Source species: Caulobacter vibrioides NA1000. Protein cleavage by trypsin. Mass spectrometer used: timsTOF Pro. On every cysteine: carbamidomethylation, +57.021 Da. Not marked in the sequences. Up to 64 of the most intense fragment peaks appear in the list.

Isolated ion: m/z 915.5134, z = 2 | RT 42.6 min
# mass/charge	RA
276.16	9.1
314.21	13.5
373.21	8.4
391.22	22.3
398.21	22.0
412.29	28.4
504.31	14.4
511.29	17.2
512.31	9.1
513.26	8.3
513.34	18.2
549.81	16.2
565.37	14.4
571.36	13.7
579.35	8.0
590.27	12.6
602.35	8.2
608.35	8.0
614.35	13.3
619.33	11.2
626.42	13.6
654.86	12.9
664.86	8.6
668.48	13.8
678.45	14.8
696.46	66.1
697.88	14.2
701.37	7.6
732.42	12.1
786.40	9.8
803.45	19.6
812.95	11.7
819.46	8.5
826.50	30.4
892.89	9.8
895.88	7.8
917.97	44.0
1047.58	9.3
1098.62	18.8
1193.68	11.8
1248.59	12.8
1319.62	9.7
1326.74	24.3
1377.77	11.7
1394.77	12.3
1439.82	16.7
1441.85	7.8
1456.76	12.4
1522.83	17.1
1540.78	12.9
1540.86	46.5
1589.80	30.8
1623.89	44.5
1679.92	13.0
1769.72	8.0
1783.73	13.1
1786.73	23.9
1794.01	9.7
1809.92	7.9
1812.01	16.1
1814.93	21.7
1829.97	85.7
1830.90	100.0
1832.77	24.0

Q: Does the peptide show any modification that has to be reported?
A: None to report.

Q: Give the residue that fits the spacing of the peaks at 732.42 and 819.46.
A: The spacing of 87.04 matches serine (S), whose residue mass is 87.03.

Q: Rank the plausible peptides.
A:
1) KAIVTLAEGQSIDITTGL (prob. 0.99)

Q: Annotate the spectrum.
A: 314.21 is internal IVT, 373.21 is y4-H2O, 391.22 is y4, 412.29 is b4, 504.31 is y5, 513.34 is b5, 549.81 is b11(2+), 619.33 is y6, 626.42 is b6, 654.86 is b13-H2O(2+), 732.42 is y7, 812.95 is b16-NH3(2+), 819.46 is y8, 826.50 is b8, 1098.62 is b11, 1193.68 is b12-H2O, 1326.74 is b13, 1439.82 is b14, 1522.83 is b15-H2O, 1540.86 is b15, 1623.89 is b16-H2O